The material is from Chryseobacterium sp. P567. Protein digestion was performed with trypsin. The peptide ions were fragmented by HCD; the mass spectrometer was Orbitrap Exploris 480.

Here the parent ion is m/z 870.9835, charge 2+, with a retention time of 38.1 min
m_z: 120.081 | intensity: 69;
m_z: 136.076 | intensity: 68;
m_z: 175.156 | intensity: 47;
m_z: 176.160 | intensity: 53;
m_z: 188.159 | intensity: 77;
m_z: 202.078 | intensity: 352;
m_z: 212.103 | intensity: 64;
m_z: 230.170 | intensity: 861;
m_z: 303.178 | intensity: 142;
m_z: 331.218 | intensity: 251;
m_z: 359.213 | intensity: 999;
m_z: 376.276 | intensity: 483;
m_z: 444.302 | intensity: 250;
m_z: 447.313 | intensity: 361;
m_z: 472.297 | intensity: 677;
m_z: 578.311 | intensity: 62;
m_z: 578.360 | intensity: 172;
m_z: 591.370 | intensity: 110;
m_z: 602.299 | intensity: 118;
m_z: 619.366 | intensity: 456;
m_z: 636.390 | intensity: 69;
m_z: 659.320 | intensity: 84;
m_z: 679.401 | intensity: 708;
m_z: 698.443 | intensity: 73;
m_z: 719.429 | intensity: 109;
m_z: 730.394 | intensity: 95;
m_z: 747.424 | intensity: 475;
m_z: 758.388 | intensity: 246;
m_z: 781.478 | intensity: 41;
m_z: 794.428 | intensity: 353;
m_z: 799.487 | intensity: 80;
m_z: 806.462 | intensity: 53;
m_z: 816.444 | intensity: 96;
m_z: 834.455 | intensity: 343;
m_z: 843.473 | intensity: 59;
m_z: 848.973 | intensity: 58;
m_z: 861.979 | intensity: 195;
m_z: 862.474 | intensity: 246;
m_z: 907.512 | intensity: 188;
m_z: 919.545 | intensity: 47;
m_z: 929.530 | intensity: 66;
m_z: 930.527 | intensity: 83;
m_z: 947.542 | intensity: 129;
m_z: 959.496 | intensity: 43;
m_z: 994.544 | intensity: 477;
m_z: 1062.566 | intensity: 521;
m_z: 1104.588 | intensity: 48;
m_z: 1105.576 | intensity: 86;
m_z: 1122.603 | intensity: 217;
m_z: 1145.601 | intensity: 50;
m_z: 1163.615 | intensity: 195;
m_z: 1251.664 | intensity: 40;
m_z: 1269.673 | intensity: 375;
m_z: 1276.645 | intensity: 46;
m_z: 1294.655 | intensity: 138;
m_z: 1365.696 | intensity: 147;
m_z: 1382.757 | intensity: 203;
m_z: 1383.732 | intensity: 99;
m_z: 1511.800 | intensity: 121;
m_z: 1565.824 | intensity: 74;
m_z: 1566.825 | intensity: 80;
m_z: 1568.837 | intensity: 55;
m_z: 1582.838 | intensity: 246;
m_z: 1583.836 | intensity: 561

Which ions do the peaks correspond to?
y1 376.28, y2 447.31, y3 578.36, y4 679.40, y5 794.43, y6 907.51, y7 994.54, y8 1122.60, y9 1269.67, y10 1382.76, b1 359.21, b2 472.30, b3 619.37, b4 747.42, b5 834.46, b6 947.54, b7 1062.57, b8 1163.62, b9 1294.66, b10 1365.70, y8-H2O 1104.59, y8-NH3 1105.58, y9-H2O 1251.66, b4-NH3 730.39, b5-H2O 816.44, b6-H2O 929.53, b8-H2O 1145.60, b9-H2O 1276.65, a1 331.22, a2 444.30, a3 591.37, a4 719.43, a5 806.46, a6 919.55, p-H2O++ 861.98, p-NH3++ 862.47, immonium F 120.08, whole tag 230.17

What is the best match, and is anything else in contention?
[+229.1629]-EIFQSIDTMAK[+229.1629]
Probability correct: 99%

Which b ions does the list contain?
b1, b2, b3, b4, b5, b6, b7, b8, b9 and b10.

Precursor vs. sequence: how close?
Error -0.5 ppm vs. calculated m/z 870.9840.